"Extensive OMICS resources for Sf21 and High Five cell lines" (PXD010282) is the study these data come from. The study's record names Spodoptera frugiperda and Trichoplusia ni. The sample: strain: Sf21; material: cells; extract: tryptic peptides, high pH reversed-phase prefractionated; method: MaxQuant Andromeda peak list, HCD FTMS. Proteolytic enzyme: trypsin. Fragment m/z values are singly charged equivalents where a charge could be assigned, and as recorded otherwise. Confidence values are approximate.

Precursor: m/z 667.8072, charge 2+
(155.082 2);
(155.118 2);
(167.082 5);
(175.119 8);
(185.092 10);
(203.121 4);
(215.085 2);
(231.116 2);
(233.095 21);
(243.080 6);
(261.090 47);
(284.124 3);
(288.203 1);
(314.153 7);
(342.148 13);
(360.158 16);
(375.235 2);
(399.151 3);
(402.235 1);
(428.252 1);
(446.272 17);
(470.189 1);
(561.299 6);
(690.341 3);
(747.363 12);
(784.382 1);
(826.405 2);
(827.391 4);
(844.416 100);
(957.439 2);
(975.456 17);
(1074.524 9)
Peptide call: EMVMPGEDASLR (confident)
Molecular formula: C54H91N15O20S2
Monoisotopic mass: 1333.6006 Da
Precursor mass error: -0.6 ppm
Cleavages seen: 10 of 11
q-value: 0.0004
Protein: Elongation factor Tu (LOC118266754, A0A2H1X2I4)
Protein's organism: Spodoptera frugiperda
Residues the ladder does not order: E1-M2
Ion assignments: {"int. PG": 155.082, "y1": 175.119, "int. MV-CO": 203.121, "int. MV": 231.116, "a2": 233.095, "b2-H2O": 243.080, "b2": 261.090, "int. PGE": 284.124, "y2": 288.203, "b3-H2O": 342.148, "b3": 360.158, "y3": 375.235, "int. PGED": 399.151, "y4": 446.272, "int. PGEDA": 470.189, "y5": 561.299, "y6": 690.341, "y7": 747.363, "y8-H2O": 826.405, "y8-NH3": 827.391, "y8": 844.416, "y9-H2O": 957.439, "y9": 975.456, "y10": 1074.524}